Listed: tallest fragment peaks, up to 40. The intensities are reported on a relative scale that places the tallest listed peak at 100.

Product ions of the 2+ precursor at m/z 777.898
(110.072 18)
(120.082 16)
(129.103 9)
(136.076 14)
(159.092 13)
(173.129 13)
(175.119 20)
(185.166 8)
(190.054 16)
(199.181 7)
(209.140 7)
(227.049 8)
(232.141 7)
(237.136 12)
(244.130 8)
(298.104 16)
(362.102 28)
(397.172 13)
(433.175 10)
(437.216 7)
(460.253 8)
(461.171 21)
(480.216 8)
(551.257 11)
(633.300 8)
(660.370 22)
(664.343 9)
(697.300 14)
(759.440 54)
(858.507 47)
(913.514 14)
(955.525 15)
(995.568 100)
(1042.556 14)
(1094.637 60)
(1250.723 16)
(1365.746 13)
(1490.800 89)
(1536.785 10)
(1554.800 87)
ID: [Acetyl]-M[Oxidation]DGVVHVVTVLGDR - 0.99
Mods: acetylation on the N-terminus and oxidation on M1
Explained intensity: 68%
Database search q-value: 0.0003
Species: Sordaria macrospora
Measured neutral mass: 1553.781 Da
Identified fragments:
(110.072 18) = imm(H)
(120.082 16) = n/a
(129.103 9) = n/a
(136.076 14) = n/a
(159.092 13) = n/a
(173.129 13) = n/a
(175.119 20) = y1
(185.166 8) = n/a
(190.054 16) = b1
(199.181 7) = n/a
(209.140 7) = internal-VH-CO
(227.049 8) = n/a
(232.141 7) = n/a
(237.136 12) = internal-VH
(244.130 8) = n/a
(298.104 16) = b3-CH4SO
(362.102 28) = b3
(397.172 13) = b4-CH4SO
(433.175 10) = a4
(437.216 7) = n/a
(460.253 8) = y4
(461.171 21) = b4
(480.216 8) = n/a
(551.257 11) = n/a
(633.300 8) = b6-CH4SO
(660.370 22) = y6
(664.343 9) = n/a
(697.300 14) = b6
(759.440 54) = y7
(858.507 47) = y8
(913.514 14) = n/a
(955.525 15) = n/a
(995.568 100) = y9
(1042.556 14) = n/a
(1094.637 60) = y10
(1250.723 16) = y12
(1365.746 13) = y13
(1490.800 89) = n/a
(1536.785 10) = n/a
(1554.800 87) = precursor

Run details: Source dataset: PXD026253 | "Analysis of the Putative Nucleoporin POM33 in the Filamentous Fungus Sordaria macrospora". The material is from Sordaria macrospora. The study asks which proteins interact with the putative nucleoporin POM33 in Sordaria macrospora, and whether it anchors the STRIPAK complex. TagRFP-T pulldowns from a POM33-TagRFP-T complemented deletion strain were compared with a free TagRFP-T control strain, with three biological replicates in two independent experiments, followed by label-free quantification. Recorded for this sample: material: mycelium; medium: biomalt maize medium (BMM), liquid; time: 3 days growth; extract: anti-TagRFP-T pulldown, in-gel tryptic digest. Proteins were cut into peptides with trypsin. Note that the instrument was Q Exactive HF. Where isotope peaks gave a fragment's charge, it was converted to its singly charged m/z.